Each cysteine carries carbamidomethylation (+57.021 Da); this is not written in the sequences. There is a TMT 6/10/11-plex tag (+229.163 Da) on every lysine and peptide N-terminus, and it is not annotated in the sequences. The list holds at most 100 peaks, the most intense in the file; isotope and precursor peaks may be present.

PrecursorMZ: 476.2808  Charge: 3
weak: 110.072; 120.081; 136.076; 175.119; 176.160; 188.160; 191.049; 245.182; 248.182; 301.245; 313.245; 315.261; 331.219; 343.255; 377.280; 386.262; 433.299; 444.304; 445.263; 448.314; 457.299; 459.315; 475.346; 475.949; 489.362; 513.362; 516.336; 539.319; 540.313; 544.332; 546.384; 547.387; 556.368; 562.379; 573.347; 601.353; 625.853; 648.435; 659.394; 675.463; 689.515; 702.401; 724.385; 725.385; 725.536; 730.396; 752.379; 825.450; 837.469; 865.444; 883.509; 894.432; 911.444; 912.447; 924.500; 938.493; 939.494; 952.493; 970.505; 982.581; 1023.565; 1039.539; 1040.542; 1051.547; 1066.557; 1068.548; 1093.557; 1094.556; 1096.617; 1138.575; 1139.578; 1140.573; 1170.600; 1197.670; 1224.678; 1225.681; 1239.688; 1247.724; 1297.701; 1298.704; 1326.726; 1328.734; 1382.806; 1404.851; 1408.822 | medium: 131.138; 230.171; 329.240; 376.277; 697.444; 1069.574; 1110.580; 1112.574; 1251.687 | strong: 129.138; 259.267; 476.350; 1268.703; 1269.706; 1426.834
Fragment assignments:
* 129.138 = reporter ion
* 131.138 = reporter ion
* 230.171 = cleaved tag
* 331.219 = b1
* 376.277 = y1
* 377.280 = y1 13C
* 445.263 = b2
* 516.336 = a3
* 544.332 = b3
* 562.379 = y3
* 601.353 = b4
* 675.463 = y4
* 724.385 = a5
* 725.385 = a5 13C
* 752.379 = b5
* 883.509 = y6
* 924.500 = a7
* 952.493 = b7
* 982.581 = y7
* 1096.617 = y8
* 1426.834 = p
Call: TNVGELSVK with a sodium ion in place of a proton (+21.982 Da); the site is not settled
Confidence in the match: 0.40

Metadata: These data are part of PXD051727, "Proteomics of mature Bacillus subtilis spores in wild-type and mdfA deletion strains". Sample organism: Bacillus subtilis PY79. Conditions of this sample: strain: PY79; material: mature spores; extract: high pH reversed-phase peptide fraction; fraction: 4. Proteins were cut into peptides with trypsin. What were the spectra measured on? Orbitrap Fusion.